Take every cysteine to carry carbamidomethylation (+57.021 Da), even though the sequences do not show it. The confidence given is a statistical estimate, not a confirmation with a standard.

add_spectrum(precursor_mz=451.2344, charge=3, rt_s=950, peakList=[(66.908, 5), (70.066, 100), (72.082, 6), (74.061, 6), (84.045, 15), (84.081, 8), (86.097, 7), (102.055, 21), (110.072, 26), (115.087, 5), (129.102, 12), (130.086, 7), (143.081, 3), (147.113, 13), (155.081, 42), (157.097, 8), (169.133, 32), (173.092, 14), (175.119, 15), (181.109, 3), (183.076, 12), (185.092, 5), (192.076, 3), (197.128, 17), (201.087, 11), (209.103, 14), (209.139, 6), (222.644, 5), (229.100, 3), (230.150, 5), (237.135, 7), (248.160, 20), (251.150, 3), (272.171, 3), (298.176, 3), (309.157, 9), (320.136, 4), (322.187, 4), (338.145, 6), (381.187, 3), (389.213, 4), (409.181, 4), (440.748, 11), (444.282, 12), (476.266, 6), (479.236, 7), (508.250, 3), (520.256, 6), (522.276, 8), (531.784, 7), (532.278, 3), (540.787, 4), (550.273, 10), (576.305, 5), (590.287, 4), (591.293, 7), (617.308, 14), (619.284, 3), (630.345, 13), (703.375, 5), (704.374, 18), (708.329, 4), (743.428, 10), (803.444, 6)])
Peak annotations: 147.113 y1 +K | 74.061 y1²⁺ | 248.160 y2 +T | 444.282 y4 +PV | 222.644 y4²⁺ | 630.345 y6 +GE | 743.428 y7 +L | 440.748 y8²⁺ +H | 476.266 y9²⁺ +A | 540.787 y10²⁺ +E | 576.305 y11²⁺ +A | 201.087 b2 +EA | 129.102 y1-H2O | 130.086 y1-NH3 | 230.150 y2-H2O | 531.784 y10-H2O²⁺ | 532.278 y10-NH3²⁺ | 183.076 b2-H2O | 102.055 a1 | 173.092 a2 | 115.087 int(AA-CO) | 143.081 int(AA) | 169.133 int(PV-CO) | 181.109 int(AH-CO) | 197.128 int(PV) | 209.103 int(AH) | 251.150 int(HL) | 298.176 int(PVT) | 320.136 int(EAH-H2O) | 322.187 int(AHL) | 338.145 int(EAH) | 409.181 int(AEAH) | 70.066 immonium P | 72.082 immonium V | 84.045 immonium E-H2O | 84.081 immonium K-NH3 | 86.097 immonium L/I | 110.072 immonium H
Suggested sequence: EAAEAHLGEPVTK
Posterior probability: 0.99
Mods: none
Molecular formula: C58H94N16O21
Monoisotopic mass: 1350.6779 Da
Precursor error: +2.5 ppm
Matched intensity: 69%
Measured neutral mass: 1350.681 Da
Probably mixed in: HVGAGGAPSPMVDR/3 at m/z 450.89, with 175.119 y1 | 237.135 b2 | 389.213 y3 | 479.236 b6 | 520.256 y4 | 550.273 b7 | 617.308 y5

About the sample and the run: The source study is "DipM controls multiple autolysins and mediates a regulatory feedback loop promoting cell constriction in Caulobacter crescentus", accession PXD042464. Species sampled: Caulobacter vibrioides. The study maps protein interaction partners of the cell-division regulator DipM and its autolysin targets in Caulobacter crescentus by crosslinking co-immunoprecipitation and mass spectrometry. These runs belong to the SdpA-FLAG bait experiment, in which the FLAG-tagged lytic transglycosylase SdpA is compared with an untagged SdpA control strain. Conditions of this sample: strain: NA1000 derivative; material: cells; extract: anti-FLAG co-immunoprecipitation after formaldehyde crosslinking. The digest was prepared with trypsin. Instrument = Q Exactive Plus; fragmentation = HCD.